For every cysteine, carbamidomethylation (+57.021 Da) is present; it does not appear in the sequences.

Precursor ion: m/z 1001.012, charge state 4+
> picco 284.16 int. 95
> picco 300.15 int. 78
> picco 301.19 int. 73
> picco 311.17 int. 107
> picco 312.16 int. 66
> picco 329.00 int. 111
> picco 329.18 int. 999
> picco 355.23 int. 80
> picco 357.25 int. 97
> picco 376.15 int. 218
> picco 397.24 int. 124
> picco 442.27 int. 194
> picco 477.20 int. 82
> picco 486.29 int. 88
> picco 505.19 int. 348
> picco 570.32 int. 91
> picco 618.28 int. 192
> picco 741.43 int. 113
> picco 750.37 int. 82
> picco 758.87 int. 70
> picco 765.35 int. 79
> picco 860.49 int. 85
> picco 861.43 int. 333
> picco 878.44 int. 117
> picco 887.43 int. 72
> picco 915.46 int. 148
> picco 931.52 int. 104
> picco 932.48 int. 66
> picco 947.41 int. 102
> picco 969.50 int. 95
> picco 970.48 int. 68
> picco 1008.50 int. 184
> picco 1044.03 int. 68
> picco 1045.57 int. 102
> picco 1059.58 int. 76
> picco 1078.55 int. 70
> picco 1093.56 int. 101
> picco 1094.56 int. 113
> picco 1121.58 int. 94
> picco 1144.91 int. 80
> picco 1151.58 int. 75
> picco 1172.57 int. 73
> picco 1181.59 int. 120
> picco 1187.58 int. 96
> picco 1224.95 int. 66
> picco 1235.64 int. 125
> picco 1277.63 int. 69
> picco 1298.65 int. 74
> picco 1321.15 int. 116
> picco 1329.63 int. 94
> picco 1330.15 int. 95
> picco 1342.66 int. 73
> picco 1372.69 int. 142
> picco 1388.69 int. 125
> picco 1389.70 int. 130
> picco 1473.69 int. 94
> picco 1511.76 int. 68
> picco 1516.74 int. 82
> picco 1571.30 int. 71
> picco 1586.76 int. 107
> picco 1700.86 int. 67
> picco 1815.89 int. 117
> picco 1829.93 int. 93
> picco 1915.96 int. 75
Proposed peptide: TNLLQLEEHFYQLADVKEPNVFHNLFPYDEIPK (secure)
Modifications: none | Molecular formula: C187H274N44O54 | Calculated mass: 4000.0047 Da | Matched intensity: 62% | Backbone bonds with an ion: 16 of 32 | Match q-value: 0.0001 | Stretches of unproven order: T1-L3, L6-H9, F10-Y11, L13-A14, K17-E18, P19-F22, H23-N24, P27-D29, I31-K33
Annotated peaks: 357.25 is y3 | 486.29 is y4 | 861.43 is y7 | 1008.50 is y8 | 1121.58 is y9 | 1372.69 is y11 | 1829.93 is y15 | 915.46 is y15²⁺ | 1044.03 is y17²⁺ | 1093.56 is y18²⁺ | 1224.95 is y30³⁺ | 329.18 is b3 | 442.27 is b4 | 570.32 is b5 | 1078.55 is b9 | 1388.69 is b11 | 1516.74 is b12 | 758.87 is b12²⁺ | 1700.86 is b14 | 1815.89 is b15 | 1172.57 is b29³⁺ | 1298.65 is y22-NH3²⁺ | 1586.76 is y26-NH3²⁺ | 311.17 is b3-H2O | 312.16 is b3-NH3 | 301.19 is a3 | 300.15 is internal LAD | 355.23 is internal LLQ | 376.15 is internal PYD | 505.19 is internal PYDE | 618.28 is internal PYDEI | 1389.70 is b11 isotope

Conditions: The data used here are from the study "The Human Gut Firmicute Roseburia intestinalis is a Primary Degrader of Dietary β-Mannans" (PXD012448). organism=Roseburia intestinalis L1-82. Sample conditions: strain: L1-82; genome: PRJNA30005; medium: YCFA with 0.5% glucose; time: mid-exponential phase. Digestion was done with trypsin. The measurements used Q Exactive as the mass spectrometer and HCD for fragmentation.